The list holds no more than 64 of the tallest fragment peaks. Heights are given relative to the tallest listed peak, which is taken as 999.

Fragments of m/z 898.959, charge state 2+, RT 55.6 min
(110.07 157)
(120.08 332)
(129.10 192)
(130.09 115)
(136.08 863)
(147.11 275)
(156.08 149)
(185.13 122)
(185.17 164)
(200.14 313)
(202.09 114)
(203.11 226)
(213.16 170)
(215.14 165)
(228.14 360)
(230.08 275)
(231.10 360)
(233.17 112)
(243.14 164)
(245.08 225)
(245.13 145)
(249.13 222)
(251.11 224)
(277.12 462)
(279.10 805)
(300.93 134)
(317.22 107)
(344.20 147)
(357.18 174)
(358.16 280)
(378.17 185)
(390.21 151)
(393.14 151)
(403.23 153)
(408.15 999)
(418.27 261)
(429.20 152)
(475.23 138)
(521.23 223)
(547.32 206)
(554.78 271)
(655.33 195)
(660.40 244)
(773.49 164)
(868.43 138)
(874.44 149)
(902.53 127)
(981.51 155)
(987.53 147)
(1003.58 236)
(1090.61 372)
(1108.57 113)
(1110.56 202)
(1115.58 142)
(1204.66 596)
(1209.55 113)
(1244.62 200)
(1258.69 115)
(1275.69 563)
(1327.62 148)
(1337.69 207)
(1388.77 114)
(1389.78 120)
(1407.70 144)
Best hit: YDELANSTEILETGIK as its M+1 isotope
Reliability: 90%
Matched intensity: 55% | Bond coverage: 12 of 15 | Precursor neutral mass: 1795.903 Da (M+1 peak) | Stretches of unproven order: Y1-D2, L11-E12, G14-I15
Annotated peaks: 129.10 y1-H2O; 130.09 y1-NH3; 136.08 Imm-Y; 147.11 y1; 185.13 internal LA; 202.09 internal NS; 203.11 internal TE-CO; 215.14 internal EL-CO; 231.10 internal TE; 243.14 internal EL; 245.08 internal DE; 251.11 a2; 279.10 b2; 317.22 y3; 358.16 internal DEL; 408.15 b3; 418.27 y4; 429.20 internal DELA; 521.23 b4; 660.40 y6; 773.49 y7; 902.53 y8; 1003.58 y9; 1090.61 y10; 1204.66 y11; 1275.69 y12; 1388.77 y13; 1389.78 y13 isotope

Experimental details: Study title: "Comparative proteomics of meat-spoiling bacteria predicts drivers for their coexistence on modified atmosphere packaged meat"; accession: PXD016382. Experimental condition: material: bacterial cells; medium: meat simulation medium; time: exponential growth phase. The sample was digested using trypsin. Fragment spectra were generated by HCD and measured on Q Exactive HF-X.